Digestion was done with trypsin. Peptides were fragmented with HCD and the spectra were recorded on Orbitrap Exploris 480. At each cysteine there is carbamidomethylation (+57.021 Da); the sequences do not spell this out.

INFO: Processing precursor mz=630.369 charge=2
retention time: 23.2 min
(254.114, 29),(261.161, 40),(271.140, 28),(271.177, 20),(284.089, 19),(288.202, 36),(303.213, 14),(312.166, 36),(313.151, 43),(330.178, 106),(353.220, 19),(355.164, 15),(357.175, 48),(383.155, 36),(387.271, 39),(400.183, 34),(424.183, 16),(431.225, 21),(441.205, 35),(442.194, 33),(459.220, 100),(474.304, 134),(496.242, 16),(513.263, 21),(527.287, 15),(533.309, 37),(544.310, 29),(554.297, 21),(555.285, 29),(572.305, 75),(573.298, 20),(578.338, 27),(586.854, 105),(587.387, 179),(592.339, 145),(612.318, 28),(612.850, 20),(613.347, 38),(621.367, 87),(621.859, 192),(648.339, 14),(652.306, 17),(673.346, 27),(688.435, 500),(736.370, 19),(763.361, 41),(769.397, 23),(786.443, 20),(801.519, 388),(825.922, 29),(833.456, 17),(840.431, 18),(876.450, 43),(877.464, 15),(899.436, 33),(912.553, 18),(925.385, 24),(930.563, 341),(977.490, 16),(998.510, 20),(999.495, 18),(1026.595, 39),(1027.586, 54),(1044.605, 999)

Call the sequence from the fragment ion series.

The precursor, m/z 630.369 with charge state 2+, has neutral mass 1258.723 Da.

y ladder as read from the C-terminus, with water plus a proton (19.018) as the base:
y2 288.202: +269.184 = a gap (could be L/I + R, in either order)
y3 387.271: +99.069 = V
y4 474.304: +87.033 = S
y5 587.387: +113.083 = L/I
y6 688.435: +101.048 = T
y7 801.519: +113.084 = L/I
y8 930.563: +129.044 = E
y9 1044.605: +114.042 = N
End of the y ladder to MH+: 215.13 = a gap (could be K + S, in either order)

b series, N-terminal residue first, counted from a proton (1.007):
b(n) 330.178: +329.171 = a gap (residues unknown)
b(n) 459.220: +129.042 = E
b(n) 572.305: +113.085 = L/I
b(n) 673.346: +101.041 = T
b(n) 786.443: +113.097 = L/I

What the steps support is (215.13 Da)NELTLSV(269.184 Da); they leave the rest open. Leu and Ile weigh the same, so both are written L.

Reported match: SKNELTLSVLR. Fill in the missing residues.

- SK: calculated 215.127, observed 215.13
- LR: calculated 269.185, observed 269.184
Whole peptide: calculated 1258.725 Da, measured 1258.723.

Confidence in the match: confident, 99%
Peak labels: 271.177 = y2-NH3 | 288.202 = y2 | 312.166 = b3-H2O | 313.151 = b3-NH3 | 330.178 = b3 | 357.175 = int(NEL) | 387.271 = y3 | 431.225 = a4 | 441.205 = b4-H2O | 442.194 = b4-NH3 | 459.220 = b4 | 474.304 = y4 | 544.310 = a5 | 554.297 = b5-H2O | 572.305 = b5 | 578.338 = y10-NH3 2+ | 586.854 = y10 2+ | 587.387 = y5 | 621.367 = prec-H2O 2+ | 621.859 = prec-NH3 2+ | 673.346 = b6 | 688.435 = y6 | 786.443 = b7 | 801.519 = y7 | 912.553 = y8-H2O | 930.563 = y8 | 1026.595 = y9-H2O | 1027.586 = y9-NH3 | 1044.605 = y9